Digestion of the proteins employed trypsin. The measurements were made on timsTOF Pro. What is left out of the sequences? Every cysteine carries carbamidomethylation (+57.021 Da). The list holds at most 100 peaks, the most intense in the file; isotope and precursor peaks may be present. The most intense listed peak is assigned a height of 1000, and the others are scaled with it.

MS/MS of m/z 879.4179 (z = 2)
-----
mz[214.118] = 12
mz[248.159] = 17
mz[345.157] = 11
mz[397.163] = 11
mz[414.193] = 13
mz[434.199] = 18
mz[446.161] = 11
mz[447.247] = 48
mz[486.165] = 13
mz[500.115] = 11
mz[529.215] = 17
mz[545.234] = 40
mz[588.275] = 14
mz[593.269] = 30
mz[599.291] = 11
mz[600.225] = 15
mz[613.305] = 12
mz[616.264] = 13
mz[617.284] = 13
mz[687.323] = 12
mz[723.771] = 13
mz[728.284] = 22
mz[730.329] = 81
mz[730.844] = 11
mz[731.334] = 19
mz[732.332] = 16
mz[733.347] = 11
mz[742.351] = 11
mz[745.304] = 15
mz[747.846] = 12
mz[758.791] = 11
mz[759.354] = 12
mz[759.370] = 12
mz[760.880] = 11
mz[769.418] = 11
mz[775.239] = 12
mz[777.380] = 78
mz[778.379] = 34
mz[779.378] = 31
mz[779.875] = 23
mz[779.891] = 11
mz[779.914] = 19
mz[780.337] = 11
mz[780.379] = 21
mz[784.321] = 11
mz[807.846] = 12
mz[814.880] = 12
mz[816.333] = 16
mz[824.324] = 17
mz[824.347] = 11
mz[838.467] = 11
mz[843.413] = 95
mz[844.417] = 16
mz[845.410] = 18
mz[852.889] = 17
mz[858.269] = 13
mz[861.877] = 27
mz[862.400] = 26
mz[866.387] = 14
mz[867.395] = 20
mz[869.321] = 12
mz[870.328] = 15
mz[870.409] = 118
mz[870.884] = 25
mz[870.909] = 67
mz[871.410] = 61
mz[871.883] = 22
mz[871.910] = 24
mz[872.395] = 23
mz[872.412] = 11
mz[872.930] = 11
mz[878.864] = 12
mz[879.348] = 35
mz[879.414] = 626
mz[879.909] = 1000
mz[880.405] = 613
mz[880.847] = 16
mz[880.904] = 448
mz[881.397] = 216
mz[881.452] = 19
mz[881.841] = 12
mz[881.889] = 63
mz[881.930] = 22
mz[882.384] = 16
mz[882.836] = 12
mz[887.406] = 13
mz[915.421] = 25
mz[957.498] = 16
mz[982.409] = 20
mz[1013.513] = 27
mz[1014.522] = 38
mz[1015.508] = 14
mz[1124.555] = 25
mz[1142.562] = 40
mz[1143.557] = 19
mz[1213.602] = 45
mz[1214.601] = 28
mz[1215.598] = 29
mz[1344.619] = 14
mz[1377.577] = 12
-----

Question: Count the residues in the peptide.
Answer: The peptide is 16 residues long.

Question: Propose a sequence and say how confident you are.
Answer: EAVNMAEGIIHDTETK
ID confidence: firm
Next best: nothing close

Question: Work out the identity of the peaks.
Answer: y2+ at 248.159, y5+ at 593.269, y6+ at 730.329, y7+ at 843.413, y9+ at 1013.513, y10+ at 1142.562, y11+ at 1213.602, y12+ at 1344.619, y15++ at 814.880, b4+ at 414.193, b5+ at 545.234, b6+ at 616.264, b7+ at 745.304, b9+ at 915.421, y10-H2O+ at 1124.555, b4-NH3+ at 397.163, b7-NH3+ at 728.284, b8-H2O+ at 784.321, a6+ at 588.275, parent-H2O++ at 870.409, parent-NH3++ at 870.884, parent++ at 879.414, VNM internal at 345.157, y6+ isotope at 731.334, y6+ 2nd isotope at 732.332, y7+ isotope at 844.417, parent-H2O++ isotope at 870.909, parent-H2O++ 2nd isotope at 871.410, parent-H2O++ 3rd isotope at 871.910, parent++ isotope at 879.909, parent++ 2nd isotope at 880.405, parent++ 3rd isotope at 880.904, y10+ isotope at 1143.557, y11+ isotope at 1214.601, y11+ 2nd isotope at 1215.598

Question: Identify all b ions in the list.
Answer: b4, b5, b6, b7 and b9.

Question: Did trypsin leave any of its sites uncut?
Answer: None present.

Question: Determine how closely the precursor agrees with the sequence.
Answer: Theoretical m/z = 879.4224, thus error = -5.1 ppm.

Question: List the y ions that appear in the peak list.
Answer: y2, y5, y6, y7, y9, y10, y11, y12 and y15.